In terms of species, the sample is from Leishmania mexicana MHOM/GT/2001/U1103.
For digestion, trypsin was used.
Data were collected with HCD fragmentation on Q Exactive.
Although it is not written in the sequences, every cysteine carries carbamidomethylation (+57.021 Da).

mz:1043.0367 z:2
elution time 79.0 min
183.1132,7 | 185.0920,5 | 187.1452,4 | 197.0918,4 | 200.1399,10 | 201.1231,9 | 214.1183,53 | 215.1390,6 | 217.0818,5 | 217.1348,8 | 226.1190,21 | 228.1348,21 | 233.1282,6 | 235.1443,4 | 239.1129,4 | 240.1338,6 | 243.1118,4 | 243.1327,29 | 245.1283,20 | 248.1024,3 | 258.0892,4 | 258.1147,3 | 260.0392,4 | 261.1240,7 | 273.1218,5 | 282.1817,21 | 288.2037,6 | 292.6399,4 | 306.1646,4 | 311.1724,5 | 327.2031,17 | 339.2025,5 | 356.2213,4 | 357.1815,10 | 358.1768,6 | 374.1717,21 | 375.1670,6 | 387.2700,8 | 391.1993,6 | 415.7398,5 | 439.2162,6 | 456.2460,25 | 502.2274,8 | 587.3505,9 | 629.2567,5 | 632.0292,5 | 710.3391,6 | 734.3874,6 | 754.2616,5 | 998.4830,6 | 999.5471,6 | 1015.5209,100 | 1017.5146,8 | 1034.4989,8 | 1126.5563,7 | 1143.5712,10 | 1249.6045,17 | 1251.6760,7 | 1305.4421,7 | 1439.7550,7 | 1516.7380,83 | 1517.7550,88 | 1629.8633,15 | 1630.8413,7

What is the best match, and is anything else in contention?
VNIELPFEQPPSSMEVLR - near certain

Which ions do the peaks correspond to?
288.20  y2
387.27  y3
734.39  y6
1015.52  y9
1143.57  y10
710.34  y12++
1516.74  y13
214.12  b2
327.20  b3
456.25  b4
998.48  y9-NH3
1126.56  y10-NH3
197.09  b2-NH3
439.22  b4-NH3
185.09  PS internal
200.14  NI-CO internal
215.14  IE-CO internal
217.13  PF-CO internal
226.12  QP internal
228.13  NI internal
243.13  IE internal
245.13  PF internal
374.17  PFE internal
502.23  PFEQ internal
629.26  PPSSME internal

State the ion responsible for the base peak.
Peak m/z 1015.5209 -> y9: the last 9 residues (PPSSMEVLR), charge 1+.

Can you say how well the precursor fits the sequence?
Theory gives m/z 1043.0379; the error is then -1.1 ppm.